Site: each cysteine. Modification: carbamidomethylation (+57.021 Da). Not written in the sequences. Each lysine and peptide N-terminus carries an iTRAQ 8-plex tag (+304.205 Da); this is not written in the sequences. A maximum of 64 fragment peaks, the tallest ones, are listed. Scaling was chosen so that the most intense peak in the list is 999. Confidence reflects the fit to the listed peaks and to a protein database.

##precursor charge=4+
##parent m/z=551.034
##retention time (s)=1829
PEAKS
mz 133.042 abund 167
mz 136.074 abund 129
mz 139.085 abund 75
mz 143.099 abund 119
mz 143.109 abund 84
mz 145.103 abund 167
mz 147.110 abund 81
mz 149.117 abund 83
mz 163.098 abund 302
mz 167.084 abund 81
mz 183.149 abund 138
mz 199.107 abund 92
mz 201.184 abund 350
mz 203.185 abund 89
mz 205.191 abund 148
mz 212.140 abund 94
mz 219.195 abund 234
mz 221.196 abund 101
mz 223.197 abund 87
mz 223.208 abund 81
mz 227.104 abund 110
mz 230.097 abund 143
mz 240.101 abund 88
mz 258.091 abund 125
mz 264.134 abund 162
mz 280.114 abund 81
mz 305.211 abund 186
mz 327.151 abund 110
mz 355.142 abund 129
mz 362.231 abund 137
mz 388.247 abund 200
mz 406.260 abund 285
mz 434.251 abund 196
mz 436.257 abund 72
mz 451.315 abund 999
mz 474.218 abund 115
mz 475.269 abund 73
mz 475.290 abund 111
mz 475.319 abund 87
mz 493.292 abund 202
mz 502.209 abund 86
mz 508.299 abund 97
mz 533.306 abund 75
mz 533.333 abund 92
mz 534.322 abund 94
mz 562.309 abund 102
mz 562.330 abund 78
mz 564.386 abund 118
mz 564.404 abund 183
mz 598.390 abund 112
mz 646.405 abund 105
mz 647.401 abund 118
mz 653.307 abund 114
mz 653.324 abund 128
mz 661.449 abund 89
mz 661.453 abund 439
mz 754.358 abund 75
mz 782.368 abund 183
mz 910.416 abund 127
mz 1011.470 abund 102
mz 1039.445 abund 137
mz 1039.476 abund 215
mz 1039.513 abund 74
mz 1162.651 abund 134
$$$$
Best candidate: TSCEQEPPCFPLK (0.99)
Modified residues: only the fixed ones
Elemental formula: C82[13C]14H153N23[15N]2O29S2
Intensity explained: 40%
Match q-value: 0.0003
Precursor neutral mass: 2200.107 Da
Ions assigned:
immonium C(cam)	133.042
tag ion	305.211
int PPC	355.142
b1	406.260
y1	451.315
b2-H2O	475.290
b2	493.292
int PPCF	502.209
y6++	533.306
y2	564.404
b3	653.324
y3	661.453
b4	782.368
b5	910.416
a6	1011.470
b6	1039.476
y7	1162.651

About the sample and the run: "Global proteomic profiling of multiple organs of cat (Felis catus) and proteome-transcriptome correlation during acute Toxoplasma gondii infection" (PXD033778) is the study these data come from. Taxon: Felis catus. Sample details: time: 7 days post-infection. Enzyme: trypsin. For these measurements the instrument was TripleTOF 5600.